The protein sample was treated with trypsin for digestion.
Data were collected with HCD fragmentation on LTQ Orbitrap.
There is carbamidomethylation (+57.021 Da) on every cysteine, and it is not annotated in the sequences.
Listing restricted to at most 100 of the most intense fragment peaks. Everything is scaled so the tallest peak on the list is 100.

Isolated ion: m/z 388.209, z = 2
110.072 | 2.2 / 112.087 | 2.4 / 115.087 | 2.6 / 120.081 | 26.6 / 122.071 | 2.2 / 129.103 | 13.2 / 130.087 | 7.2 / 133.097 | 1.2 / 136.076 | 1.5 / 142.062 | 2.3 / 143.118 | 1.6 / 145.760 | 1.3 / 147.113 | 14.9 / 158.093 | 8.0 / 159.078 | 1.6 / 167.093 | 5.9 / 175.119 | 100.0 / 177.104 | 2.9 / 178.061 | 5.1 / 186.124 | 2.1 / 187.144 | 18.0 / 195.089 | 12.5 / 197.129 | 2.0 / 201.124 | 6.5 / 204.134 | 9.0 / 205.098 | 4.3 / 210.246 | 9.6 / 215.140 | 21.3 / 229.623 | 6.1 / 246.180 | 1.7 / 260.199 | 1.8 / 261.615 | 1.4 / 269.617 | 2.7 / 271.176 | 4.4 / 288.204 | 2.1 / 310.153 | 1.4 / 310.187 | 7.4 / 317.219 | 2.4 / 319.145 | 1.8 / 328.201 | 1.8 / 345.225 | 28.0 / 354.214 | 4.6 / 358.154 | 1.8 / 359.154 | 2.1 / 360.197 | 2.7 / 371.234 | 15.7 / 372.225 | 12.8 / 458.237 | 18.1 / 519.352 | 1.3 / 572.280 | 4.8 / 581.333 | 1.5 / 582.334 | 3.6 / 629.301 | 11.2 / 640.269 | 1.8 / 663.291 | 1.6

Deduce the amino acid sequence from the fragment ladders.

Neutral precursor mass: 774.403 Da, from m/z 388.209 at charge 2+.

Take water plus a proton (19.018) as the start and read the y series from the C-terminus:
y1 147.113: +128.095 = K
y2 204.134: +57.021 = G
y3 317.219: +113.085 = L/I
y5 581.333: +264.114 = possibly T + Y
From the last y ion to the whole peptide (MH+): 194.08 = possibly G + H

Reading from the N-terminal end, the b series starts at a proton (1.007):
b2 195.089: +194.082 = possibly G + H
b3 358.154: +163.065 = Y
b5 572.280: +214.126 = possibly L/I + T
b6 629.301: +57.021 = G
Step from the final b ion to the whole peptide (MH+ - H2O): 128.10 = K

b 358.154 plus y 317.219 differs from the neutral mass plus two protons by 101.05 = T

What the steps support is [194.082]YTLGK; they leave the rest open. L = Leu or Ile.

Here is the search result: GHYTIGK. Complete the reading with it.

The gap of 194.082 is GH, calculated 194.080.
Its calculated mass is 774.402 Da, and the precursor gives 774.403.

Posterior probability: 98%
Marked peaks: y1 = 147.113 | y1-H2O = 129.103 | b2 = 195.089 | b6 = 629.301 | y2 = 204.134 | y1-NH3 = 130.087 | y4-NH3++ = 201.124 | a2 = 167.093 | b5 = 572.280 | y3 = 317.219 | H immonium = 110.072 | y2-H2O = 186.124 | b3 = 358.154 | y5 = 581.333 | Y immonium = 136.076